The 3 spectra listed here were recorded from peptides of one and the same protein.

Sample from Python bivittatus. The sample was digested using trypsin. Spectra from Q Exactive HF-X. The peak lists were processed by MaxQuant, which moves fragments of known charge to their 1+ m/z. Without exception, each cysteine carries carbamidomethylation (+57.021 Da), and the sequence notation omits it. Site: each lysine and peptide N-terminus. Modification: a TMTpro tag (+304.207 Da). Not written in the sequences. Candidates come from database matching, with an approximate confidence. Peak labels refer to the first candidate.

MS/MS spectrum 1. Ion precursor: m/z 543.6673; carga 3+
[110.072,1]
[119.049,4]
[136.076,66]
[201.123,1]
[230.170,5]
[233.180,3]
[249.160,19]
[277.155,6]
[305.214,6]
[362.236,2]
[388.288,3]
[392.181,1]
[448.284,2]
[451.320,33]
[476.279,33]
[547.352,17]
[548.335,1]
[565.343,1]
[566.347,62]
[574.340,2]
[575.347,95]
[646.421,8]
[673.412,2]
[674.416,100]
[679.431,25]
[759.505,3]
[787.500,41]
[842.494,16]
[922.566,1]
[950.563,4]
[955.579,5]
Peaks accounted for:
- b4, 674.416
- b3, 575.347
- Y immonium, 136.076
- y2, 566.347
- b5, 787.500
- b2, 476.279
- y1, 451.320
- y3, 679.431
- int. IY-CO, 249.160
- a3, 547.352
- y4, 842.494
- a4, 646.421
- whole tag, 305.214
- int. IY, 277.155
- y5, 955.579
- b6, 950.563
- a5, 759.505
- b1, 362.236
- a2, 448.284
- int. YLD, 392.181
- a6, 922.566
- y2-H2O, 548.335
First choice: GNVVIYLDK
Certainty: very strong

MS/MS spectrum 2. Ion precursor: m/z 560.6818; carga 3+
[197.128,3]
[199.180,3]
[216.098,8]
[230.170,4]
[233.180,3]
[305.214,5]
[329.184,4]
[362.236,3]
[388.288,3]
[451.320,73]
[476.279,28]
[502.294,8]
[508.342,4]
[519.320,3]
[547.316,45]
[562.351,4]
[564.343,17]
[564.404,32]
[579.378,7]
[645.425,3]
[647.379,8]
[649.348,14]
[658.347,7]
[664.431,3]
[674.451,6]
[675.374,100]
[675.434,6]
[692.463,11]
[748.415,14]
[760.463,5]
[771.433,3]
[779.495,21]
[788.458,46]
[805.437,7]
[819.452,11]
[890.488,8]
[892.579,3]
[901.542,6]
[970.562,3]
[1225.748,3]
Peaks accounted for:
- b4, 675.374
- y1, 451.320
- b5, 788.458
- b3, 547.316
- y2, 564.404
- b2, 476.279
- y4, 779.495
- y3, 692.463
- int. SQ, 216.098
- a4, 647.379
- b4-NH3, 658.347
- y3-H2O, 674.451
- b6, 901.542
- y3-NH3, 675.434
- whole tag, 305.214
- a5, 760.463
- int. LSQ, 329.184
- y5, 892.579
- b1, 362.236
- b7-H2O, 970.562
- a3, 519.320
- b5-NH3, 771.433
First choice: GNAQLLSQIK
Certainty: very strong

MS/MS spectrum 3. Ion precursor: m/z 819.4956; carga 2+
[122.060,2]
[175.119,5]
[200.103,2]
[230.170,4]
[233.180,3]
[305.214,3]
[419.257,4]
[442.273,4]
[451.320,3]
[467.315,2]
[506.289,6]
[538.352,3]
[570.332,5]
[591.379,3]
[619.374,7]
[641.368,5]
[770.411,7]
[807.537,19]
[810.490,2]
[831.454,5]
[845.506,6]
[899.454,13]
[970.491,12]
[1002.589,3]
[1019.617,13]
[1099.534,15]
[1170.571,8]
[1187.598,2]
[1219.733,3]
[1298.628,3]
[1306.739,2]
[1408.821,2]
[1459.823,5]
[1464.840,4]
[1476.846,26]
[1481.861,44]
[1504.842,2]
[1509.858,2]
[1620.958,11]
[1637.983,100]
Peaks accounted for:
- precursor, 1637.983
- y4, 807.537
- y6, 1019.617
- b3, 619.374
- b2, 506.289
- b5, 831.454
- y1, 175.119
- b1, 419.257
- whole tag, 305.214
- a3, 591.379
- y8, 1219.733
- y6-NH3, 1002.589
- precursor-H2O²⁺, 810.490
First choice: NSIPDSLKR
Certainty: very strong

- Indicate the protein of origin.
  Complement C3 (C3, A0A9F2KVZ1).